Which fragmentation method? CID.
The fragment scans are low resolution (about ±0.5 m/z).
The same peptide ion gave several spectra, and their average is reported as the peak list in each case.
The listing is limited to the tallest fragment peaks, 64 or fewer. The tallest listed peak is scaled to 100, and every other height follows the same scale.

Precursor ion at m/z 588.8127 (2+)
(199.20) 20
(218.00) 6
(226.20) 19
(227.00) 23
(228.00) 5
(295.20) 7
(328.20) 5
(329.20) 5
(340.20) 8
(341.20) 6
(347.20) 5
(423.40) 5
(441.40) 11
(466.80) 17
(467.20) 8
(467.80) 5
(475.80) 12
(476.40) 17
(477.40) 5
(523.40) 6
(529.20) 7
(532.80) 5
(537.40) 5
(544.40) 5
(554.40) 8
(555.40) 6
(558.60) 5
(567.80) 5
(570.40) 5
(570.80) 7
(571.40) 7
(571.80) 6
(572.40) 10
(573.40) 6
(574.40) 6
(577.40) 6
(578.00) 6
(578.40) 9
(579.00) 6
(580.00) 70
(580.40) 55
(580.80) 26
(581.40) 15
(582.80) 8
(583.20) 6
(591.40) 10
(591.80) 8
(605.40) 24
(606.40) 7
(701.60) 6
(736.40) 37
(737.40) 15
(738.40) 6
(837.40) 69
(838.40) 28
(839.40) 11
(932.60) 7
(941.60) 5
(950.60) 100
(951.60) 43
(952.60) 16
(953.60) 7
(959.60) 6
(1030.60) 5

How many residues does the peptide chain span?
10 residues in total.

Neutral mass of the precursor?
Taking the proton mass 1.00728 off the m/z and then multiplying by 2 gives 1175.611 Da.

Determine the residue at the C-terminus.
Lysine (K).

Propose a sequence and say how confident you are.
LLLTMEEEAK
Estimated confidence: 99%

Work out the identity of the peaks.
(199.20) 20 a2
(218.00) 6 unassigned
(226.20) 19 unassigned
(227.00) 23 unassigned
(228.00) 5 unassigned
(295.20) 7 unassigned
(328.20) 5 unassigned
(329.20) 5 y3-18
(340.20) 8 b3
(341.20) 6 unassigned
(347.20) 5 y3
(423.40) 5 b4-18
(441.40) 11 b4
(466.80) 17 y8-18^2+
(467.20) 8 unassigned
(467.80) 5 unassigned
(475.80) 12 y8^2+
(476.40) 17 y4
(477.40) 5 y4 iso1
(523.40) 6 unassigned
(529.20) 7 unassigned
(532.80) 5 unassigned
(537.40) 5 unassigned
(544.40) 5 a5
(554.40) 8 b5-18
(555.40) 6 unassigned
(558.60) 5 unassigned
(567.80) 5 unassigned
(570.40) 5 unassigned
(570.80) 7 unassigned
(571.40) 7 unassigned
(571.80) 6 unassigned
(572.40) 10 b5
(573.40) 6 unassigned
(574.40) 6 unassigned
(577.40) 6 unassigned
(578.00) 6 unassigned
(578.40) 9 unassigned
(579.00) 6 unassigned
(580.00) 70 prec-18^2+
(580.40) 55 unassigned
(580.80) 26 unassigned
(581.40) 15 unassigned
(582.80) 8 unassigned
(583.20) 6 unassigned
(591.40) 10 unassigned
(591.80) 8 unassigned
(605.40) 24 y5
(606.40) 7 y5 iso1
(701.60) 6 b6
(736.40) 37 y6
(737.40) 15 y6 iso1
(738.40) 6 unassigned
(837.40) 69 y7
(838.40) 28 y7 iso1
(839.40) 11 unassigned
(932.60) 7 y8-18
(941.60) 5 b8-18
(950.60) 100 y8
(951.60) 43 y8 iso1
(952.60) 16 unassigned
(953.60) 7 unassigned
(959.60) 6 b8
(1030.60) 5 b9

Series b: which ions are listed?
b3, b4, b5, b6, b8 and b9.

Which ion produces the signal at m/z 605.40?
You are looking at y5 at m/z 605.40, which corresponds to the last 5 residues (EEEAK), charge 1+.